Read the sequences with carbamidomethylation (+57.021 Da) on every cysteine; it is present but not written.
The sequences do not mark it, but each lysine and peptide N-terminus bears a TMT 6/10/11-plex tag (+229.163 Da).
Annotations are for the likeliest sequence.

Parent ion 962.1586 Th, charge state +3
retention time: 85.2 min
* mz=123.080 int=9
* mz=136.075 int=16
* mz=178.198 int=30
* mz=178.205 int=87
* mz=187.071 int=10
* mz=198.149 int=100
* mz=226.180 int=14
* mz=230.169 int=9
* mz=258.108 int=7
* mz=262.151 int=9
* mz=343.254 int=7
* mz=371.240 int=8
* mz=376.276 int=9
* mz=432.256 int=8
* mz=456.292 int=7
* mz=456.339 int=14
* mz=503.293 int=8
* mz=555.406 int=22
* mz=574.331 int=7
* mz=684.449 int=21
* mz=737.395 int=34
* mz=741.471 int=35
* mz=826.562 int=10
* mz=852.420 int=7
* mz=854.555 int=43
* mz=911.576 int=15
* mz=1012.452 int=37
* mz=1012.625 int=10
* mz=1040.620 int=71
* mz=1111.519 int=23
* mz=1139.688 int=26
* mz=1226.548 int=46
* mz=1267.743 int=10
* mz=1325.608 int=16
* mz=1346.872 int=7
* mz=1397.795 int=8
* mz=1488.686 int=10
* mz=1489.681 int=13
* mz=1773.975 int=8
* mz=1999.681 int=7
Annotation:
  262.151 y2 +SR
  432.256 y4 +GL
  503.293 y5 +A
  574.331 y6 +A
  737.395 y7 +Y
  852.420 y8 +D
  1012.452 y9 +C
  1111.519 y10 +V
  1226.548 y11 +D
  1325.608 y12 +V
  1488.686 y13 +Y
  343.254 b1 +I
  456.339 b2 +L
  555.406 b3 +V
  684.449 b4 +E
  741.471 b5 +G
  854.555 b6 +I
  911.576 b7 +G
  1040.620 b8 +E
  1139.688 b9 +V
  1267.743 b10 +Q
  826.562 a6
  1012.625 a8
  187.071 internal-EG
  258.108 internal-QE
  136.075 Y immonium
  230.169 whole tag
  1489.681 y13 isotope
Match: ILVEGIGEVQEYVDVCDYAAGLSR (99%)
PTMs: only the fixed ones
Chemical formula: C124[13C]4H203N30[15N]O42S
Calculated monoisotopic mass: 2883.4527 Da
Explained intensity: 65%
Backbone bonds with an ion: 21 of 23
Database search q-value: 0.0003
Residues the ladder does not order: G21-L22, S23-R24

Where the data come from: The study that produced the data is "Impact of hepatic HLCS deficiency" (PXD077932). The sample was taken from Mus musculus. Conditions of this sample: run type: fraction series; material: liver; genotype: Hlcs floxed; time: 24 h fasted; tmt mix: eGFP-injected control and iCre-injected Hlcs liver knockout; fraction: 3. Proteins were cut into peptides with trypsin. Instrument: Orbitrap Fusion Lumos, HCD.